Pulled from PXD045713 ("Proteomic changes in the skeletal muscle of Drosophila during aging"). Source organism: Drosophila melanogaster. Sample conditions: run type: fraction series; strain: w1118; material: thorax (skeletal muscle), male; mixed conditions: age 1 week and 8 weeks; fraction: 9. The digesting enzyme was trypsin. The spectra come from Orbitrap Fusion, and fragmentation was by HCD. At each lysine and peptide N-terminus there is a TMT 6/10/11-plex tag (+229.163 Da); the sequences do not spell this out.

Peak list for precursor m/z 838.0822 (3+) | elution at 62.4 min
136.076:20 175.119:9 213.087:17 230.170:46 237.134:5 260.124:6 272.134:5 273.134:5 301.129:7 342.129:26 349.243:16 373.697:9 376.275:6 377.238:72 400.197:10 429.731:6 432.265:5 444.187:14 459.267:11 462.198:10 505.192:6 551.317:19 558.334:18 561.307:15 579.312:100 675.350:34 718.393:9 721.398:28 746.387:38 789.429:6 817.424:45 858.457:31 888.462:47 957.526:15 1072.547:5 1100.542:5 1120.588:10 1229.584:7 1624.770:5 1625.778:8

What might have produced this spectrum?
TTENAAAPDEYYVHYVGLNR (0.99)

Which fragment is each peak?
ion	m/z
imm. Y	136.08
y1	175.12
internal-PD	213.09
tag ion	230.17
internal-VH	237.13
y2-NH3	272.13
internal-HY-CO	273.13
internal-HY	301.13
internal-PDE	342.13
internal-YVH	400.20
y7^2	429.73
b2	432.27
y4	459.27
internal-PDEY	505.19
y5	558.33
b3	561.31
b4	675.35
a5	718.39
y6	721.40
b5	746.39
a6	789.43
b6	817.42
y7	858.46
b7	888.46
y8	957.53
a9	1072.55
b9	1100.54
y9	1120.59
b10	1229.58
y13	1624.77
y13 isotope	1625.78